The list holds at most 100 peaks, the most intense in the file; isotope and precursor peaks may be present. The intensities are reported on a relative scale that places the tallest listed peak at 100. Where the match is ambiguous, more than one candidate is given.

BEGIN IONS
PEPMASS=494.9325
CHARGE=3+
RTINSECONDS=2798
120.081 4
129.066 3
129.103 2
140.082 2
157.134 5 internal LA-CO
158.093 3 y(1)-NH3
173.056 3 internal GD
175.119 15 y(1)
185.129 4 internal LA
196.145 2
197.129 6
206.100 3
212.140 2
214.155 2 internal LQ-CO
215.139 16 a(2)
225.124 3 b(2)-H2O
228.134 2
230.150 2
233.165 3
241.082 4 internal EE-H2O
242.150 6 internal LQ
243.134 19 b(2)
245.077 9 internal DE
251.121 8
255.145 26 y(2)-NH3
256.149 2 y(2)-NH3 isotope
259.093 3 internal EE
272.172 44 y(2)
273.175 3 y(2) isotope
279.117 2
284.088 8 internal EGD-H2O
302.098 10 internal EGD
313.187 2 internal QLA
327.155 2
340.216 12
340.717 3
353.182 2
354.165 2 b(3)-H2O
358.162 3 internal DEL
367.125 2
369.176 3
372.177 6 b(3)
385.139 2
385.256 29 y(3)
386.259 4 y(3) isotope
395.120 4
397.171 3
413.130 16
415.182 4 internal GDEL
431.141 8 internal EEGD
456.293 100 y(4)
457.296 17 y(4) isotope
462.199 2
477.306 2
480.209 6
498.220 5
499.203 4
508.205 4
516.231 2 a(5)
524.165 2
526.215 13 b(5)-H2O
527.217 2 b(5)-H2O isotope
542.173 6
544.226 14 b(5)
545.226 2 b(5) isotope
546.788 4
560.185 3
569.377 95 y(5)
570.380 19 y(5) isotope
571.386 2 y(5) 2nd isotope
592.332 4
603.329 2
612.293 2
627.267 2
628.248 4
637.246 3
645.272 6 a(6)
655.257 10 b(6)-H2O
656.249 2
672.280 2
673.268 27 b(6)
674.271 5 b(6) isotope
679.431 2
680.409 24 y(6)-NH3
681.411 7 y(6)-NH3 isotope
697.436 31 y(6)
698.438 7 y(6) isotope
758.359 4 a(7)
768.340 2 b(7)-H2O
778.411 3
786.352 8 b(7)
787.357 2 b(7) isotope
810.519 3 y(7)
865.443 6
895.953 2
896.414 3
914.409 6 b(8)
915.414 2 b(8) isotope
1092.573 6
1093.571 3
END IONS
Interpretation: LEEGDELQLAIPR
Assignment confidence: 98%
Close rivals: none in contention
Molecular formula: C64H107N17O23 | Calculated mass: 1481.7726 Da | Precursor error: +2.1 ppm | Explained intensity: 79% | Cleavages seen: 10 of 12 | Protein match: Tumor necrosis factor ligand superfamily member 13B (TNFSF13B, Q9Y275) | Position in protein: 253-265 | Species: Homo sapiens

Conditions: The origin of the sample is Homo sapiens. The enzyme used for digestion was trypsin. Dissociation method: HCD.